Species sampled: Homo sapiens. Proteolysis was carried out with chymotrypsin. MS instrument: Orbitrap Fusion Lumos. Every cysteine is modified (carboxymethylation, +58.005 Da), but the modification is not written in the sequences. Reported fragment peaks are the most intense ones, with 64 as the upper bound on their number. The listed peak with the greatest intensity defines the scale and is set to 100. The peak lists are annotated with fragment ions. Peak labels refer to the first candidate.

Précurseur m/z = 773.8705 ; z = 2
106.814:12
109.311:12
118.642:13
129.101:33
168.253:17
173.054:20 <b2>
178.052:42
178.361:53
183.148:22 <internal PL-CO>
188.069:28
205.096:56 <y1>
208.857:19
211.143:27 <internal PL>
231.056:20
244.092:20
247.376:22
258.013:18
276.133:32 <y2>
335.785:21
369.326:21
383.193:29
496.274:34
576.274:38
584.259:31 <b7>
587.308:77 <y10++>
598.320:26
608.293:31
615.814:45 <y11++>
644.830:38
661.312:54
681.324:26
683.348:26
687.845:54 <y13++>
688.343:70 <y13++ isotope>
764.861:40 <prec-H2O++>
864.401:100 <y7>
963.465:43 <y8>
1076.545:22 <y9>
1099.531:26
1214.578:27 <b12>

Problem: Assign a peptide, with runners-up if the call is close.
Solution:
* GDSGGPLVCKKNGAW (0.99)